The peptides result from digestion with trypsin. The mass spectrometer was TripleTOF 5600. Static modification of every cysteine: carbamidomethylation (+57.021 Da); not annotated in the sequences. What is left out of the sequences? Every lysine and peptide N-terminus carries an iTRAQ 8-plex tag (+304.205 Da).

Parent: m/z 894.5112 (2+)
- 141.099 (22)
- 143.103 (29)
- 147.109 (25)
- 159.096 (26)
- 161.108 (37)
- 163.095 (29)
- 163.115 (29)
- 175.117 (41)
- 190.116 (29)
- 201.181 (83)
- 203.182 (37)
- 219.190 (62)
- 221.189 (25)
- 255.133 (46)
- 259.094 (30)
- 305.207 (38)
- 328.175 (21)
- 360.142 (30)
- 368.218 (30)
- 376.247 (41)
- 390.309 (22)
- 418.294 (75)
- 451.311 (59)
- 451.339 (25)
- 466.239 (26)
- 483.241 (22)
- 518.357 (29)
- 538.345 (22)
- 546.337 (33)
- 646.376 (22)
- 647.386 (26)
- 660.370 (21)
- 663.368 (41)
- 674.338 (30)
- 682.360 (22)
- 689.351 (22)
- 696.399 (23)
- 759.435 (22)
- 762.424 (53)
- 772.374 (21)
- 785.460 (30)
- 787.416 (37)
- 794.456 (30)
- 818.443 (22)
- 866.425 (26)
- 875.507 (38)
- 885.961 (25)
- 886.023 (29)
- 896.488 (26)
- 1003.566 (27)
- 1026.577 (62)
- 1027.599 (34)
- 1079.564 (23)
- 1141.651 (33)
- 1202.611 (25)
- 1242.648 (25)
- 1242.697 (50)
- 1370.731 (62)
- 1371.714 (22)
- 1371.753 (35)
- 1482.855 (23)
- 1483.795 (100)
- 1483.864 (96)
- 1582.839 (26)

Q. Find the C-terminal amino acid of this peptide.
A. Arginine, i.e. R.

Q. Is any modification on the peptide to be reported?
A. No, none.

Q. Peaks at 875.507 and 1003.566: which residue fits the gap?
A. Difference 128.059, in line with glutamine (Q) (residue mass 128.059).

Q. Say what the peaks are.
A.
ion	m/z
y1 +R	175.117
y7	785.460
y12	1370.731
b1 +I	418.294
b4 +QTD	762.424
b5 +I	875.507
b6 +Q	1003.566
y8-17	896.488
a2	518.357

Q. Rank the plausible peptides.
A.
1) IQTDIQQAQALVR: very strong, 99%

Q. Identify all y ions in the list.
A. y1, y7 and y12.

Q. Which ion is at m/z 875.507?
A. The peak at m/z 875.507 is assigned to b5, which represents the first 5 residues (IQTDI), charge 1+.